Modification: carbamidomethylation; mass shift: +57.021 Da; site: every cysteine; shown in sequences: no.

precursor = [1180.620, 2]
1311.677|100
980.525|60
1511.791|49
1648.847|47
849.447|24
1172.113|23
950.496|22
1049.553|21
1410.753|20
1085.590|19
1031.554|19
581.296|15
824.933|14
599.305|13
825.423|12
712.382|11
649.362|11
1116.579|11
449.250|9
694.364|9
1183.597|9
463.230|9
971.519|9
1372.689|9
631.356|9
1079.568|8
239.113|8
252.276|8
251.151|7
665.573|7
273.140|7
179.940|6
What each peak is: 463.230 y4, 1085.590 y10, 1311.677 y12 +PE, 1410.753 y13 +V, 1511.791 y14 +T, 1648.847 y15 +H, 824.933 y15^2+, 980.525 y18^2+ +PTI, 599.305 b6, 712.382 b7 +I, 849.447 b8 +H, 950.496 b9 +T, 1049.553 b10 +V, 971.519 y18-H2O^2+, 1079.568 y20-H2O^2+, 581.296 b6-H2O, 694.364 b7-H2O, 1031.554 b10-H2O, 1172.113 precursor-NH3^2+, 239.113 int. HT, 251.151 int. IH, 449.250 int. PTIH, 649.362 int. PTIHTV
Best candidate: IATDPTIHTVPEGRPVNVCVGK [90%]
PTMs: only the fixed ones
Molecular formula: C102H170N30O32S
Theoretical neutral mass: 2359.2318 Da
Share of listed intensity explained: 87%
Backbone bonds with an ion: 8 of 21
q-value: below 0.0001
Protein's organism: Homo sapiens
Observed mass: 2359.225 Da

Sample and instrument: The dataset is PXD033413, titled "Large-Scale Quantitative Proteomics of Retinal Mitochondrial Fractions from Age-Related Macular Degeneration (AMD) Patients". The sample was prepared from Homo sapiens. Sample conditions: material: retinal pigment epithelium, organelle-enriched fraction; clinical group: early AMD (Minnesota Grading System stage 2). For digestion, trypsin was used. Note that the instrument was Orbitrap Fusion Lumos.